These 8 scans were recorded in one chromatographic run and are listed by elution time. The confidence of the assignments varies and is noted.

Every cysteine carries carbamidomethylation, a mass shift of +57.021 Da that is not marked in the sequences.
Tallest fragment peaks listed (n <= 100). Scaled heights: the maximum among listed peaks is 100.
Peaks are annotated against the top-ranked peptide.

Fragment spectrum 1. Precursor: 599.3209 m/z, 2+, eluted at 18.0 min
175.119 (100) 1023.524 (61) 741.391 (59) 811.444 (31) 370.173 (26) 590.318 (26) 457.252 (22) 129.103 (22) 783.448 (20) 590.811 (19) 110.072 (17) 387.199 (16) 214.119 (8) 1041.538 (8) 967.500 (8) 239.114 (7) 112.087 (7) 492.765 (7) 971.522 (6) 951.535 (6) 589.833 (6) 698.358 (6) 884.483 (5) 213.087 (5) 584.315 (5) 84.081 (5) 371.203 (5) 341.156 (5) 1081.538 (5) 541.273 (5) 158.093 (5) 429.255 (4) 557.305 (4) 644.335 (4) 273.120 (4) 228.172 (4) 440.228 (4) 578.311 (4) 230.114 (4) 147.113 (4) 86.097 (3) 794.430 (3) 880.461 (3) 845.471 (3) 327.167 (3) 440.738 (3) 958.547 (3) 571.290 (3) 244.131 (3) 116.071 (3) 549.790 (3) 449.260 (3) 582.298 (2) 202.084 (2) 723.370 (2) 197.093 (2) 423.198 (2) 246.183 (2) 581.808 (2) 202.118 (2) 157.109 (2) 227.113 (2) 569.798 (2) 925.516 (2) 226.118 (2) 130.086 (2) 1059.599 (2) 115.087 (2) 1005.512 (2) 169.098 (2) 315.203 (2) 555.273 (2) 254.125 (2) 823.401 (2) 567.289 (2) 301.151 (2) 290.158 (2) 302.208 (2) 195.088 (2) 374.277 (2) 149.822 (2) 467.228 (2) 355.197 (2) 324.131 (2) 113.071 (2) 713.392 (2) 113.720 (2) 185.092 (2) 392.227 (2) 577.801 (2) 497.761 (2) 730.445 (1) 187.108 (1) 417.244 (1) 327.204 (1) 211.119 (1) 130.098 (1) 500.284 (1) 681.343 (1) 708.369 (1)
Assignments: 175.119 = y_1 | 387.199 = y_3 | 500.284 = y_4 | 557.305 = y_5 | 644.335 = y_6 | 741.391 = y_7 | 492.765 = y_9^2 | 549.790 = y_10^2 | 214.119 = b_2 | 301.151 = b_3 | 457.252 = b_4 | 698.358 = b_7 | 811.444 = b_8 | 1023.524 = b_10 | 157.109 = y_1-H2O | 158.093 = y_1-NH3 | 273.120 = y_2-NH3 | 370.173 = y_3-NH3 | 880.461 = y_8-NH3 | 440.738 = y_8-NH3^2 | 967.500 = y_9-NH3 | 1081.538 = y_10-NH3 | 541.273 = y_10-NH3^2 | 197.093 = b_2-NH3 | 440.228 = b_4-NH3 | 1005.512 = b_10-H2O | 429.255 = a_4 | 783.448 = a_8 | 590.318 = precursor-H2O^2 | 590.811 = precursor-NH3^2 | 185.092 = int(PS) | 202.084 = int(NS) | 213.087 = int(PD) | 355.197 = int(PSGI) | 86.097 = L/I immonium | 112.087 = R-NH3 immonium
Proposed sequence: VNSRPSGIPDR [leaning]

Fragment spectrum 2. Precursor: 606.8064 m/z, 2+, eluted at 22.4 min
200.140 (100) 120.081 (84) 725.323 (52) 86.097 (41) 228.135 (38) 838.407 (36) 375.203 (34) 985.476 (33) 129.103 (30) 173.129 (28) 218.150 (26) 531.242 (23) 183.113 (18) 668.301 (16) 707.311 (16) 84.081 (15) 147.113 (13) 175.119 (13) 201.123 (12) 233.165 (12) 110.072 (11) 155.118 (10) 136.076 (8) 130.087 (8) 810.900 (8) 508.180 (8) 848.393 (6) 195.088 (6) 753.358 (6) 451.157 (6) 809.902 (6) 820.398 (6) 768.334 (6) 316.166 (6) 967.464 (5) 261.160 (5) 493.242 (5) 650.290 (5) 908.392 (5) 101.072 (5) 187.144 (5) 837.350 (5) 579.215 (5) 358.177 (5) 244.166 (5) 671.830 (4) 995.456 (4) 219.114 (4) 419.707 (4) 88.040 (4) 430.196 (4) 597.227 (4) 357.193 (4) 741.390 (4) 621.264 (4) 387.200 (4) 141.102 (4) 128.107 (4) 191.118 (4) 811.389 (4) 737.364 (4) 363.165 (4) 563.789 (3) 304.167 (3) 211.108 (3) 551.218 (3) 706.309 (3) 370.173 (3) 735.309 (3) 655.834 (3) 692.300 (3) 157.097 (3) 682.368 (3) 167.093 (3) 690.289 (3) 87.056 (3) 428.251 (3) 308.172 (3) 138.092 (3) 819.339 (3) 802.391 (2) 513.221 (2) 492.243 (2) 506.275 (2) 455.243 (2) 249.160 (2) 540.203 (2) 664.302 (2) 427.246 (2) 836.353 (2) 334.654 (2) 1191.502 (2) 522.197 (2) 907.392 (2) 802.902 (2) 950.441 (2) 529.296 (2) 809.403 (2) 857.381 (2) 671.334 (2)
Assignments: 147.113 = y_1 | 218.150 = y_2 | 430.196 = y_4 | 531.242 = y_5 | 668.301 = y_6 | 334.654 = y_6^2 | 725.323 = y_7 | 363.165 = y_7^2 | 838.407 = y_8 | 419.707 = y_8^2 | 985.476 = y_9 | 493.242 = y_9^2 | 228.135 = b_2 | 375.203 = b_3 | 682.368 = b_6 | 995.456 = b_9 | 129.103 = y_1-H2O | 130.087 = y_1-NH3 | 201.123 = y_2-NH3 | 650.290 = y_6-H2O | 707.311 = y_7-H2O | 820.398 = y_8-H2O | 967.464 = y_9-H2O | 211.108 = b_2-NH3 | 357.193 = b_3-H2O | 358.177 = b_3-NH3 | 87.056 = a_1 | 200.140 = a_2 | 167.093 = int(GH-CO) | 195.088 = int(GH) | 233.165 = int(LF-CO) | 261.160 = int(LF) | 308.172 = int(LGH) | 451.157 = int(HTD[Dehydrated]D) | 455.243 = int(FLGH) | 84.081 = K-NH3 immonium | 86.097 = L/I immonium | 88.040 = D immonium | 110.072 = H immonium | 120.081 = F immonium
Proposed sequence: NLFLGHTD[Dehydrated]DAK [tentative] or NLFLGHTDD[Dehydrated]AK [doubtful]
These differ only in where the modification sits.

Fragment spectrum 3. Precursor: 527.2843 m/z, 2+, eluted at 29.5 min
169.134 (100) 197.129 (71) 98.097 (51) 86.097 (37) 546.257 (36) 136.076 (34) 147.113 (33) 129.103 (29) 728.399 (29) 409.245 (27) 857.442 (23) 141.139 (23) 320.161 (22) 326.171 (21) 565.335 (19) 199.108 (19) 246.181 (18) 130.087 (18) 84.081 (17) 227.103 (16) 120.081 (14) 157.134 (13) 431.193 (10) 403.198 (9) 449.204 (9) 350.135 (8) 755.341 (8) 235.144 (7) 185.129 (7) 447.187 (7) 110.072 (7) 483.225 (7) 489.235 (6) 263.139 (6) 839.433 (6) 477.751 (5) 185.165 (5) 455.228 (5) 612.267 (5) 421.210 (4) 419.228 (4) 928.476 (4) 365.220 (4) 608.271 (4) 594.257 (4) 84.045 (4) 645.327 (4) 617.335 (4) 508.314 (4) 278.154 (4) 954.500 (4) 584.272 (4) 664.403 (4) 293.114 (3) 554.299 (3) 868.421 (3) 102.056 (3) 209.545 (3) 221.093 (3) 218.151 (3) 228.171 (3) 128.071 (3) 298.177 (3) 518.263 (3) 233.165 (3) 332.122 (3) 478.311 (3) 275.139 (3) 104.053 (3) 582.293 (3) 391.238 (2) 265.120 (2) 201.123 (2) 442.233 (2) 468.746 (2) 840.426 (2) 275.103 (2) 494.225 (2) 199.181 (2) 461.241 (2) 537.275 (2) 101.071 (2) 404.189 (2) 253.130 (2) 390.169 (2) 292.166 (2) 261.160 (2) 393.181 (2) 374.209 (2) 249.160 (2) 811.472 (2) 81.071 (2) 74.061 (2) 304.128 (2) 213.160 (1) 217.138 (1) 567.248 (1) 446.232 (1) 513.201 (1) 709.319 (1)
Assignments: 147.113 = y_1 | 246.181 = y_2 | 409.245 = y_3 | 508.314 = y_4 | 565.335 = y_5 | 728.399 = y_6 | 857.442 = y_7 | 928.476 = y_8 | 197.129 = b_2 | 326.171 = b_3 | 489.235 = b_4 | 546.257 = b_5 | 645.327 = b_6 | 129.103 = y_1-H2O | 130.087 = y_1-NH3 | 228.171 = y_2-H2O | 839.433 = y_7-H2O | 98.097 = a_1 | 169.134 = a_2 | 298.177 = a_3 | 461.241 = a_4 | 518.263 = a_5 | 221.093 = int(YG) | 235.144 = int(VY-CO) | 263.139 = int(VY) | 265.120 = int(EY-CO) | 275.103 = int(EY-H2O) | 293.114 = int(EY) | 320.161 = int(YGV) | 332.122 = int(EYG-H2O) | 350.135 = int(EYG) | 419.228 = int(GVYV) | 449.204 = int(EYGV) | 483.225 = int(YGVY) | 84.045 = E-H2O immonium | 84.081 = K-NH3 immonium | 102.056 = E immonium | 136.076 = Y immonium
Proposed sequence: [Delta:H(2)C(2)]-VAEYGVYVK [fairly confident]
Modified residues: an acetaldehyde adduct on the N-terminus; Precursor mass error: -0.2 ppm; Intensity explained: 68%

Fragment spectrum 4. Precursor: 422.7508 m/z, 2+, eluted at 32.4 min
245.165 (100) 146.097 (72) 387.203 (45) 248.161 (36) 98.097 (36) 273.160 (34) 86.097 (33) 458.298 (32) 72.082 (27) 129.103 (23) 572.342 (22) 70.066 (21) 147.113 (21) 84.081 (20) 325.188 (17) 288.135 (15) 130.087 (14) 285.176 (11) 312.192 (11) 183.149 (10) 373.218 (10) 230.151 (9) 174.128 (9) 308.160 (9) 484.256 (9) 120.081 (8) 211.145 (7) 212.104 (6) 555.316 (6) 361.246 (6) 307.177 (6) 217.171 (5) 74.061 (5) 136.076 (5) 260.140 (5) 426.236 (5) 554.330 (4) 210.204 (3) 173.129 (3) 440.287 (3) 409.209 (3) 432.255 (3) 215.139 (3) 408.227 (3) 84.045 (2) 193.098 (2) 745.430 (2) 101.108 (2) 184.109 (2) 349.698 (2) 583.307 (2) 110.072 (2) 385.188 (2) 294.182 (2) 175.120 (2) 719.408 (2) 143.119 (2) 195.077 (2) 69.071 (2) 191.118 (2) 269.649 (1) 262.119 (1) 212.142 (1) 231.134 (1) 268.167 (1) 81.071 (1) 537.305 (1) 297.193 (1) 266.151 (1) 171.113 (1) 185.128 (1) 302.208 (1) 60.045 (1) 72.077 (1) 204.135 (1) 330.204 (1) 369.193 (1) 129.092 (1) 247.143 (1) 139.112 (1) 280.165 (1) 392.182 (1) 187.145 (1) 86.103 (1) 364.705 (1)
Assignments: 147.113 = y_1 | 248.161 = y_2 | 361.246 = y_3 | 458.298 = y_4 | 572.342 = y_5 | 719.408 = y_6 | 273.160 = b_2 | 387.203 = b_3 | 484.256 = b_4 | 129.103 = y_1-H2O | 130.087 = y_1-NH3 | 230.151 = y_2-H2O | 231.134 = y_2-NH3 | 440.287 = y_4-H2O | 554.330 = y_5-H2O | 555.316 = y_5-NH3 | 369.193 = b_3-H2O | 98.097 = a_1 | 245.165 = a_2 | 183.149 = int(PI-CO) | 184.109 = int(NP-CO) | 187.145 = int(IT-CO) | 211.145 = int(PI) | 212.104 = int(NP) | 215.139 = int(IT) | 262.119 = int(FN) | 294.182 = int(PIT-H2O) | 312.192 = int(PIT) | 325.188 = int(NPI) | 426.236 = int(NPIT) | 70.066 = P immonium | 72.082 = V immonium | 74.061 = T immonium | 84.081 = K-NH3 immonium | 86.097 = L/I immonium | 101.108 = K immonium | 120.081 = F immonium
Proposed sequence: [Delta:H(2)C(2)]-VFNPITK [fairly confident]
Modified residues: an acetaldehyde adduct on the N-terminus; Precursor mass error: +1.9 ppm; Intensity explained: 74%

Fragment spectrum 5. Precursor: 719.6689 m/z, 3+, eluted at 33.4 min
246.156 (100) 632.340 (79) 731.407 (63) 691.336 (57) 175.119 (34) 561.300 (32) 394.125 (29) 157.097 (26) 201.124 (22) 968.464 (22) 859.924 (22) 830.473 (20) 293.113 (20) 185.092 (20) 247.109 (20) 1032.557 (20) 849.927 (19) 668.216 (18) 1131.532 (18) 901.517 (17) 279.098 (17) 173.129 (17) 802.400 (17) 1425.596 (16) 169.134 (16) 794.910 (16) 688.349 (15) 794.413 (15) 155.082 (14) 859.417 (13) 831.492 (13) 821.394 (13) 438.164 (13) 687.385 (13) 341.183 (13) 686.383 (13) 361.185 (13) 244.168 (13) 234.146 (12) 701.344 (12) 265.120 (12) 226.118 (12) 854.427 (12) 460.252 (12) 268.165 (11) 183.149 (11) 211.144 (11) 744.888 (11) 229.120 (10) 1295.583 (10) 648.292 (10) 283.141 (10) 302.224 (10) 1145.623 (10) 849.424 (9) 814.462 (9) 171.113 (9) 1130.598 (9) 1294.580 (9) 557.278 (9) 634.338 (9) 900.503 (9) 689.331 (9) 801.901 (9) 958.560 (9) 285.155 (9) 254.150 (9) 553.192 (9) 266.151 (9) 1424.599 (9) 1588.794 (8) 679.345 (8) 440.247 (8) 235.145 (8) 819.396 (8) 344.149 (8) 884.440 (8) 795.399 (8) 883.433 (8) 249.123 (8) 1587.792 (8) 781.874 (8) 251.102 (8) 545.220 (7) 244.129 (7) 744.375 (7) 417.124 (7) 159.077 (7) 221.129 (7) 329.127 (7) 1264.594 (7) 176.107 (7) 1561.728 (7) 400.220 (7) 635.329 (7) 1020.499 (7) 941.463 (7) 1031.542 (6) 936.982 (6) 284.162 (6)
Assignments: 175.119 = y_1 | 557.278 = y_5 | 821.394 = y_7 | 968.464 = y_8 | 1131.532 = y_9 | 1294.580 = y_10 | 1561.728 = y_13 | 249.123 = b_2 | 221.129 = a_2 | 1295.583 = y_10 M+1
Proposed sequence: FTCSVPGIYYFTYHASSR via the M+1 peak [fairly confident]
Modified residues: only the fixed ones; Intensity explained: 9%

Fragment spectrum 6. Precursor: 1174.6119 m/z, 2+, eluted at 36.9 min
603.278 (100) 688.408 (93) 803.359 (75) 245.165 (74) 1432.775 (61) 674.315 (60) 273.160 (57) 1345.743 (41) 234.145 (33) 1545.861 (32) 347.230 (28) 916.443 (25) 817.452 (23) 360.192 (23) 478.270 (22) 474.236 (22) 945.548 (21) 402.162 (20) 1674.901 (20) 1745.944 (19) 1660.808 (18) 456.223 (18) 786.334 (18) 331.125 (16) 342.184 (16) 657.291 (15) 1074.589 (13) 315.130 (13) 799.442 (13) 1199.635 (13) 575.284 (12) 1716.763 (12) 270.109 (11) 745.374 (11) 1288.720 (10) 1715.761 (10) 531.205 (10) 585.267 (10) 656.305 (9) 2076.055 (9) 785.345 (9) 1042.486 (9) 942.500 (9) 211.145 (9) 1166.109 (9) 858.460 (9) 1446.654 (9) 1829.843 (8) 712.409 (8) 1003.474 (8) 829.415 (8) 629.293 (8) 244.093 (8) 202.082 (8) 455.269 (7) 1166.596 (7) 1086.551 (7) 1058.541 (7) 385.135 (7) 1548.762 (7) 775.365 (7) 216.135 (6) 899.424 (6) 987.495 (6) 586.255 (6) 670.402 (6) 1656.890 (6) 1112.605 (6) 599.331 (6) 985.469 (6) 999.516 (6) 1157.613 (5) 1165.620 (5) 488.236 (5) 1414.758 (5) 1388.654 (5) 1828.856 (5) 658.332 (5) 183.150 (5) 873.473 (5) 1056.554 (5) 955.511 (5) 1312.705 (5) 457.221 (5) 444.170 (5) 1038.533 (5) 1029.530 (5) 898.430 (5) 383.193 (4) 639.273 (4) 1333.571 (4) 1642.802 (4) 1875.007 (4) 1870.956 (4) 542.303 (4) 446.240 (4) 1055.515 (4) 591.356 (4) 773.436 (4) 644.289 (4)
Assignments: 234.145 = y_2 | 347.230 = y_3 | 478.270 = y_4 | 591.356 = y_5 | 688.408 = y_6 | 817.452 = y_7 | 945.548 = y_8 | 1074.589 = y_9 | 1288.720 = y_11 | 1345.743 = y_12 | 1432.775 = y_13 | 1545.861 = y_14 | 773.436 = y_14^2 | 1674.901 = y_15 | 1745.944 = y_16 | 873.473 = y_16^2 | 2076.055 = y_19 | 1038.533 = y_19^2 | 273.160 = b_2 | 360.192 = b_3 | 474.236 = b_4 | 603.278 = b_5 | 674.315 = b_6 | 803.359 = b_7 | 916.443 = b_8 | 1003.474 = b_9 | 1660.808 = b_15 | 1870.956 = b_17 | 216.135 = y_2-H2O | 670.402 = y_6-H2O | 799.442 = y_7-H2O | 1414.758 = y_13-H2O | 1656.890 = y_15-H2O | 1029.530 = y_19-H2O^2 | 342.184 = b_3-H2O | 456.223 = b_4-H2O | 585.267 = b_5-H2O | 586.255 = b_5-NH3 | 656.305 = b_6-H2O | 657.291 = b_6-NH3 | 785.345 = b_7-H2O | 786.334 = b_7-NH3 | 898.430 = b_8-H2O | 899.424 = b_8-NH3 | 985.469 = b_9-H2O | 1042.486 = b_10-H2O | 1642.802 = b_15-H2O | 245.165 = a_2 | 446.240 = a_4 | 575.284 = a_5 | 775.365 = a_7 | 183.150 = int(PL-CO) | 202.082 = int(SN) | 211.145 = int(PL) | 244.093 = int(NE) | 315.130 = int(NEA) | 331.125 = int(SNE) | 402.162 = int(SNEA) | 444.170 = int(NEAE) | 455.269 = int(PLML) | 488.236 = int(TEKE) | 542.303 = int(PLMLS)
Proposed sequence: [Delta:H(2)C(2)]-VFSNEAELSGITEKEPLMLSK [doubtful]

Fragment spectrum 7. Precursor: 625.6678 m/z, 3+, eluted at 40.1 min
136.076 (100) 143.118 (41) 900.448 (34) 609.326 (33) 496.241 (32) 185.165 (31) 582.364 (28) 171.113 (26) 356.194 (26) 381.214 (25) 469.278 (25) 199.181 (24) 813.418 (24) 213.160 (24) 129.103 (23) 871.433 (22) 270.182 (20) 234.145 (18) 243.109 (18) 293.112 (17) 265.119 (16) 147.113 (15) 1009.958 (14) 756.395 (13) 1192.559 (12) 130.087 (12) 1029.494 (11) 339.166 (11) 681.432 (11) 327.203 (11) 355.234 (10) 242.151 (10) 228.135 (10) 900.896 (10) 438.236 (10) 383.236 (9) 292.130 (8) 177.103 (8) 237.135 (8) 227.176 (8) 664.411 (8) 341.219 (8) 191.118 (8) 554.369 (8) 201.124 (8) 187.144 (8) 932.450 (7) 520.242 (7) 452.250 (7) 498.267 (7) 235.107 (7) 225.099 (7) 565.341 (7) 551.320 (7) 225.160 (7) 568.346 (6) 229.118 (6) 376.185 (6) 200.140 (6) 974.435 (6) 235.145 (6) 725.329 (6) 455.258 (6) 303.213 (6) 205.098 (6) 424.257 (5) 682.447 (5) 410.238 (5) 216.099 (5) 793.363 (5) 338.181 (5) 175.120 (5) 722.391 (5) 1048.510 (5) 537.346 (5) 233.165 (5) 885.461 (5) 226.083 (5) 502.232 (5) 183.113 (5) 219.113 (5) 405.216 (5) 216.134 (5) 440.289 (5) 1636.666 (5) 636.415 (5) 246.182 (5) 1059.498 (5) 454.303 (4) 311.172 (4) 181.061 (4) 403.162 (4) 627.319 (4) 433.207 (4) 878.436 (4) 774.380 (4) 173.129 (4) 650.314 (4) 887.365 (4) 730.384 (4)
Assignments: 147.113 = y_1 | 234.145 = y_2 | 381.214 = y_3 | 496.241 = y_4 | 609.326 = y_5 | 756.395 = y_6 | 813.418 = y_7 | 900.448 = y_8 | 1029.494 = y_9 | 1192.559 = y_10 | 227.176 = b_2 | 355.234 = b_3 | 469.278 = b_4 | 582.364 = b_5 | 681.432 = b_6 | 129.103 = y_1-H2O | 130.087 = y_1-NH3 | 216.134 = y_2-H2O | 452.250 = b_4-NH3 | 565.341 = b_5-NH3 | 199.181 = a_2 | 554.369 = a_5 | 177.103 = int(GF-CO) | 185.165 = int(LV-CO) | 200.140 = int(NL-CO) | 201.124 = int(LD-CO) | 205.098 = int(GF) | 213.160 = int(LV) | 228.135 = int(NL) | 229.118 = int(LD) | 235.107 = int(FS) | 242.151 = int(IQ) | 243.109 = int(QN) | 265.119 = int(YE-CO) | 292.130 = int(SGF) | 293.112 = int(YE) | 327.203 = int(NLV) | 356.194 = int(IQN) | 376.185 = int(FLD) | 405.216 = int(SGFL) | 433.207 = int(GFLD) | 136.076 = Y immonium
Proposed sequence: LIQNLVYESGFLDFSK via the M+2 peak [confident]
Modified residues: none; Intensity explained: 62%

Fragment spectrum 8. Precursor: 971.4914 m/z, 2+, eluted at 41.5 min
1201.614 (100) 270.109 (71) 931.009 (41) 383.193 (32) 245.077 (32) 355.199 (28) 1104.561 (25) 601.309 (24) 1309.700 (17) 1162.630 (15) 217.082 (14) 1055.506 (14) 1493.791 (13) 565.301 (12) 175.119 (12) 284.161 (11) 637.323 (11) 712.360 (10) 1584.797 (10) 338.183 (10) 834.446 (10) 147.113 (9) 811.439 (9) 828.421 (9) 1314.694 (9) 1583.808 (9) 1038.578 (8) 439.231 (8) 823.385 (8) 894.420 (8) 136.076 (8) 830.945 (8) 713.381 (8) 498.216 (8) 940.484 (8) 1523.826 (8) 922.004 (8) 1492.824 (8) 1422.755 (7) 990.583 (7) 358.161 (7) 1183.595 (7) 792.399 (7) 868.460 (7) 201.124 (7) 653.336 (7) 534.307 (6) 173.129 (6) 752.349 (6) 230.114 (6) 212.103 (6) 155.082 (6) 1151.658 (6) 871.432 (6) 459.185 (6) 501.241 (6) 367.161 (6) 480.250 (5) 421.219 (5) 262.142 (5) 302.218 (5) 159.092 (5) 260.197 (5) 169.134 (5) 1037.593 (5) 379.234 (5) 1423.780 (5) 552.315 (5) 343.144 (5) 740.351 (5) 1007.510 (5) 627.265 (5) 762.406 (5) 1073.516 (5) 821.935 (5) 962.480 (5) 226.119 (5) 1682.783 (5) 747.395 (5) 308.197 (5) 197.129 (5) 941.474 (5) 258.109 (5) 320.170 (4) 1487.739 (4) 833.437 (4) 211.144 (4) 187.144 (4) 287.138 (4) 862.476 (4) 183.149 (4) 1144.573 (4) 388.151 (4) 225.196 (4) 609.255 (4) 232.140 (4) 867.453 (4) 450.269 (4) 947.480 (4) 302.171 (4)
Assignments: 147.113 = y_1 | 262.142 = y_2 | 637.323 = y_5 | 752.349 = y_6 | 823.385 = y_7 | 894.420 = y_8 | 1007.510 = y_9 | 1104.561 = y_10 | 1201.614 = y_11 | 601.309 = y_11^2 | 1314.694 = y_12 | 1583.808 = y_15 | 792.399 = y_15^2 | 245.077 = b_2 | 358.161 = b_3 | 627.265 = b_6 | 740.351 = b_7 | 1183.595 = y_11-H2O | 609.255 = b_6-H2O | 217.082 = a_2 | 962.480 = precursor-NH3^2 | 258.109 = int(AAD) | 270.109 = int(PGD) | 308.197 = int(LPP) | 379.234 = int(PPLA) | 383.193 = int(LPGD) | 450.269 = int(PPLAA) | 480.250 = int(PGDLP) | 565.301 = int(PPLAAD)
Proposed sequence: DELPGDLPPLAADFVEDK via the M+1 peak [fairly confident]
Modified residues: none; Intensity explained: 46%

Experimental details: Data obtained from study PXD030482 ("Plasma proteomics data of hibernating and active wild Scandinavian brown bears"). The sample was obtained from Ursus arctos arctos. EDTA plasma denatured with deoxycholate, reduced, alkylated, 50K MWCO filtration, permeate trypsin digested, StageTip desalted; nanoLC (C18, 60 min gradient) Q Exactive HF, data-dependent top-20 HCD, positive mode. Experimental condition: material: blood plasma (EDTA); extract: 50K MWCO filter permeate. For digestion, trypsin was used. Spectra were recorded on Q Exactive HF using HCD fragmentation.